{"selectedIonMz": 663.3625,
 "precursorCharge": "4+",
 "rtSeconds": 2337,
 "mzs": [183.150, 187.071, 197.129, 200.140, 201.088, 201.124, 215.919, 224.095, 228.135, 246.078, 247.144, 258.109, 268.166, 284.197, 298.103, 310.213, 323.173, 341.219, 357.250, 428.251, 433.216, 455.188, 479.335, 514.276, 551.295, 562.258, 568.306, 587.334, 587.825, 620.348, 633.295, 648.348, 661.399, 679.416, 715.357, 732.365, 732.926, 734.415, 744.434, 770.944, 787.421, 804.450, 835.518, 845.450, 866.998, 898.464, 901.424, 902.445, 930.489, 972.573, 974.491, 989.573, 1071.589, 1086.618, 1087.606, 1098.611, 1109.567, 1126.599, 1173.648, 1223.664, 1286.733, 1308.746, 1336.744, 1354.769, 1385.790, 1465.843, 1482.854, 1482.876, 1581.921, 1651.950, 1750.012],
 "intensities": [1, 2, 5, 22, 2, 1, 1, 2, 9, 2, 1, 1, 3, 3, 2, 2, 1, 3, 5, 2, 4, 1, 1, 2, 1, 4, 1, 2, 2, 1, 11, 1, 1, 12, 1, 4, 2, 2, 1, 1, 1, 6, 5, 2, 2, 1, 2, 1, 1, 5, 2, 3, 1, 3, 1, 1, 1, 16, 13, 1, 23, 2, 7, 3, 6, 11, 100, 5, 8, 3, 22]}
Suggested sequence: [Carbamidomethyl]-GLLSSAEGEPAVPVLSNHRPPQPLK [fair]
Interpreted peaks:
1482.854 y13
1286.733 y11
200.140 a2
1750.012 y16
1173.648 y10
679.416 y6
228.135 b2
1581.921 y14
1385.790 y12
357.250 y3
835.518 y7
972.573 y8
197.129 internal VP
341.219 b3
268.166 internal PAV
1086.618 y9
732.926 y13-H2O²⁺
587.334 y10²⁺
187.071 internal EG
866.998 y16-NH3²⁺
310.213 internal PVL
901.424 b9
201.088 internal AE
428.251 b4
648.348 internal PVLSNH
201.124 internal LS
323.173 internal PPQ
715.357 b7
258.109 internal AEG
568.306 b6-H2O

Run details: Derived from Mus musculus. Conditions of this sample: strain: C57BL/6; material: knee joint cartilage; health: osteoarthritis (anterior cruciate ligament transection). Digestion was done with trypsin. The instrument used was Q Exactive HF.